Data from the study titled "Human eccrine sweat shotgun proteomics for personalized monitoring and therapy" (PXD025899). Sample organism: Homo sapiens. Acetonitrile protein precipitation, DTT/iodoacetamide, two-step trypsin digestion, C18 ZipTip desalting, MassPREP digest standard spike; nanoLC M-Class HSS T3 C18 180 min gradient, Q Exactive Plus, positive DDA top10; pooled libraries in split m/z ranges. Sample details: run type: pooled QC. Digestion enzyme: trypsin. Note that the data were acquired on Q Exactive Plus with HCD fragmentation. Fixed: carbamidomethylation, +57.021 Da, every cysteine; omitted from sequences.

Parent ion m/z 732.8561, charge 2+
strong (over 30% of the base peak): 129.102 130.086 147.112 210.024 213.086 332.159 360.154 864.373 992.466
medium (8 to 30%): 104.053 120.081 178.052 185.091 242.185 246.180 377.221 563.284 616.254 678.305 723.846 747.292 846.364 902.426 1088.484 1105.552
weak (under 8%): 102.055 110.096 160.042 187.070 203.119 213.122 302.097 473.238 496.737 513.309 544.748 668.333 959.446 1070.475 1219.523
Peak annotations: 147.112: y(1)+ | 246.180: y(2)+ | 377.221: y(3)+ | 563.284: y(5)+ | 678.305: y(6)+ | 864.373: y(8)+ | 992.466: y(9)+ | 496.737: y(9)++ | 1105.552: y(10)+ | 213.086: b(2)+ | 360.154: b(3)+ | 473.238: b(4)+ | 902.426: b(8)+ | 959.446: b(9)+ | 1088.484: b(10)+ | 544.748: b(10)++ | 1219.523: b(11)+ | 129.102: y(1)-H2O+ | 130.086: y(1)-NH3+ | 846.364: y(8)-H2O+ | 1070.475: b(10)-H2O+ | 185.091: a(2)+ | 332.159: a(3)+ | 723.846: p-H2O++ | 187.070: int GE | 242.185: int LK | 302.097: int GED | 102.055: imm E | 104.053: imm M | 120.081: imm F
Peptide call: [Delta:H(2)C(2)]-EGFLKGEDGEMVK (prob. 85%)
PTMs: an acetaldehyde adduct on the N-terminus
Calculated monoisotopic mass: 1463.6966 Da
Error: +0.7 ppm
Intensity explained: 85%
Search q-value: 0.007
Organism: Homo sapiens
Precursor neutral mass: 1463.698 Da
Stretches of unproven order: E1-G2, G6-E7